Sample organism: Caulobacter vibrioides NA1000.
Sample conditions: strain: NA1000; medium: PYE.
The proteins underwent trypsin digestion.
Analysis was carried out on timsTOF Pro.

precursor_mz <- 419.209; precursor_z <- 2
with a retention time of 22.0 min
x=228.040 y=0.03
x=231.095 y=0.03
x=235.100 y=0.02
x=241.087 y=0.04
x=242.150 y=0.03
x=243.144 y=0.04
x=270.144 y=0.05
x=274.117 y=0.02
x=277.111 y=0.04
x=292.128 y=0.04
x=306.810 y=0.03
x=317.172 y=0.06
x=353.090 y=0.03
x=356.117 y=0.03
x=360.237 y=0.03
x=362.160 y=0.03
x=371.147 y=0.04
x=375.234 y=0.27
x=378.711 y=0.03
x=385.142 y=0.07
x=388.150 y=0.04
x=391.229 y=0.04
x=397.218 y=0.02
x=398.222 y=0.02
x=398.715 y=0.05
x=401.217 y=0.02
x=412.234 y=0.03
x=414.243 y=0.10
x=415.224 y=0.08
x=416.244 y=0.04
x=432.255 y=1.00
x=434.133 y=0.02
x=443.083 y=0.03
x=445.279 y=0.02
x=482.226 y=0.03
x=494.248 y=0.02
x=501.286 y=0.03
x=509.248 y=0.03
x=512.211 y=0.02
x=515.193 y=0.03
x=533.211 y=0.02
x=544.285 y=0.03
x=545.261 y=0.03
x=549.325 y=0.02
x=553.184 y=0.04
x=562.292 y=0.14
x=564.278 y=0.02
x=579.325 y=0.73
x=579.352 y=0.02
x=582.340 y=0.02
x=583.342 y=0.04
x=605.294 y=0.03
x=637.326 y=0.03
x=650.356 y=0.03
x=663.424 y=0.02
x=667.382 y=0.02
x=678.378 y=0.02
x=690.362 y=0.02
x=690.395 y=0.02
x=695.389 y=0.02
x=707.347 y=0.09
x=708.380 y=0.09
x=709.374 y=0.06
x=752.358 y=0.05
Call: EEFGSLR (prob. 98%)
Molecular formula: C36H56N10O13
Calculated monoisotopic mass: 836.4028 Da
Explained intensity: 61%
Bonds covered: 4 of 6
Protein: Ribosome-recycling factor (frr, B8GWS0)
Protein's organism: Caulobacter vibrioides
Residues the ladder does not order: S5-R7
Fragment ions:
* 432.255 = y(4)
* 579.325 = y(5)
* 375.234 = y(3)
* 562.292 = y(5)-NH3
* 414.243 = y(4)-H2O
* 708.380 = y(6)
* 415.224 = y(4)-NH3
* 292.128 = int(FGS)
* 241.087 = b(2)-H2O
* 388.150 = b(3)-H2O
* 231.095 = a(2)
* 274.117 = int(FGS-H2O)
* 690.362 = y(6)-H2O